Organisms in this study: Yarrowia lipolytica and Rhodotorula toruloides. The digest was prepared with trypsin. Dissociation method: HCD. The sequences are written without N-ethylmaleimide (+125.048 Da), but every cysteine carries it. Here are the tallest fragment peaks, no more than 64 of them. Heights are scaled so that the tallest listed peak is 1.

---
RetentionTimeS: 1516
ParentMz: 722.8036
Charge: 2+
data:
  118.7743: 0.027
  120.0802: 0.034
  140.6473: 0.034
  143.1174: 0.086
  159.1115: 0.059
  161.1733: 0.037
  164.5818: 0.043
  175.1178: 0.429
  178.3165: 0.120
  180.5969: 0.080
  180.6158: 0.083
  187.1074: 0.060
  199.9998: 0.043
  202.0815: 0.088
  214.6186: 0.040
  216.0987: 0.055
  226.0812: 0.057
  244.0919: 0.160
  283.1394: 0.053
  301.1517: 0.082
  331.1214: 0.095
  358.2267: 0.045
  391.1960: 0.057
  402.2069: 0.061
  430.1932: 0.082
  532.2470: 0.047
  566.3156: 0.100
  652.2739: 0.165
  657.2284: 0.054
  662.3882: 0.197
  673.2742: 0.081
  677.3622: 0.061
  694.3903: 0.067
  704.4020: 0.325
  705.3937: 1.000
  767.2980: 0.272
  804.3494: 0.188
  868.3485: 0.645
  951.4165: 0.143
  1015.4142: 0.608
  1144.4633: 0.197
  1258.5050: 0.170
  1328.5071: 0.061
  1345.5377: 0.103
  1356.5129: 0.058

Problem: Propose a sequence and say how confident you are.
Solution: VSNEFTDNM[Oxidation]SER
Probability correct: 0.99

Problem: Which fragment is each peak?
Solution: 120.0802 imm F, 159.1115 a(2), 175.1178 y(1), 187.1074 b(2), 202.0815 SN internal, 216.0987 NE-CO internal, 226.0812 NE-H2O internal, 244.0919 NE internal, 283.1394 b(3)-H2O, 301.1517 b(3), 391.1960 y(3), 430.1932 b(4), 652.2739 y(5), 673.2742 y(11)²⁺, 767.2980 y(6), 804.3494 y(7)-CH4SO, 868.3485 y(7), 951.4165 y(8)-CH4SO, 1015.4142 y(8), 1144.4633 y(9), 1258.5050 y(10), 1328.5071 y(11)-NH3, 1345.5377 y(11)

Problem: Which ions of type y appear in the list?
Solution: y1, y3, y5, y6, y7, y8, y9, y10 and y11.